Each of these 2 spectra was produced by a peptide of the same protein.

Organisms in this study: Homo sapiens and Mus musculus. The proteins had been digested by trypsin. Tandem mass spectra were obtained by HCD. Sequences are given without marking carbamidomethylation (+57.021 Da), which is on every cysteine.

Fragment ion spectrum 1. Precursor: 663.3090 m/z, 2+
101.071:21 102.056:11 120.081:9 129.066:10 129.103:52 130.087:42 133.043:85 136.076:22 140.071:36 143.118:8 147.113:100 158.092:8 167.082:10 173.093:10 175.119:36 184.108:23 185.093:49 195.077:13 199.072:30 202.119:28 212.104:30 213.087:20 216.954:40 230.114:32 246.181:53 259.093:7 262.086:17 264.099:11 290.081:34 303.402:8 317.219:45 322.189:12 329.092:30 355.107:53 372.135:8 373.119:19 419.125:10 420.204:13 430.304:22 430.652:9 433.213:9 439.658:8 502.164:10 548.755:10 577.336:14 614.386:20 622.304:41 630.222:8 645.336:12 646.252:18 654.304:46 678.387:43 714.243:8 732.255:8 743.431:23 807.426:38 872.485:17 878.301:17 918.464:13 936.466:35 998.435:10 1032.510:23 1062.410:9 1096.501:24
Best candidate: QTCEETM(ox)LAVK - confident
Fragment ions: y1 at 147.113, y2 at 246.181, y3 at 317.219, y4 at 430.304, y5 at 577.336, y6 at 678.387, y7 at 807.426, y8 at 936.466, y9 at 1096.501, y9 2+ at 548.755, b2 at 230.114, y1-H2O at 129.103, y1-NH3 at 130.087, y6-CH4SO at 614.386, y7-CH4SO at 743.431, y8-H2O at 918.464, y9-CH4SO at 1032.510, b2-H2O at 212.104, b2-NH3 at 213.087, b3-H2O at 372.135, b3-NH3 at 373.119, b4-NH3 at 502.164, b5-H2O at 630.222, b6-NH3 at 732.255, b7-H2O at 878.301, a1 at 101.071, a2 at 202.119, precursor-H2O 2+ at 654.304, internal EE at 259.093, internal TC at 262.086, internal CE at 290.081, internal CEE at 419.125, internal TM(ox)LA at 433.213, imm E at 102.056, imm C(cam) at 133.043

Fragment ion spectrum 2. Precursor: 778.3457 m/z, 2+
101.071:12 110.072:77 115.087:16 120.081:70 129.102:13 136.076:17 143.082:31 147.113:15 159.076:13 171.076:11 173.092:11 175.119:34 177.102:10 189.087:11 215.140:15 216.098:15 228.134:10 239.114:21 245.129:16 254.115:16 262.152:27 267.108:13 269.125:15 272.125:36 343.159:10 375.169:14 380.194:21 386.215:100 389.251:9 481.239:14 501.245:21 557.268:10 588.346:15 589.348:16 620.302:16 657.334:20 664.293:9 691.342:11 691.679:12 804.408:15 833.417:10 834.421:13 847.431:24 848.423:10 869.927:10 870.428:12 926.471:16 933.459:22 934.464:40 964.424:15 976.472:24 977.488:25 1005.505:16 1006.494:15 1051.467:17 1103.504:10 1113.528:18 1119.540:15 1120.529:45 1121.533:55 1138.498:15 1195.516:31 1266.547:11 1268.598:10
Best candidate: STTAGSSCFGVDPNR - confident
Fragment ions: y1 at 175.119, y3 at 386.215, y4 at 501.245, y6 at 657.334, y7 at 804.408, y8 at 964.424, y9 at 1051.467, y10 at 1138.498, y11 at 1195.516, y12 at 1266.547, b2 at 189.087, b2-H2O at 171.076, b3-H2O at 272.125, b4-H2O at 343.159, internal AGS at 216.098, imm F at 120.081

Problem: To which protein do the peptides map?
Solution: Carboxypeptidase B (Cpb1, B2RS76, Mus musculus).

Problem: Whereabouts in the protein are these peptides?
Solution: STTAGSSCFGVDPNR (236-250), QTCEETMLAVK (394-404).

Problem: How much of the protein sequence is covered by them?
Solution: A total of 26 of 415 residues (6%).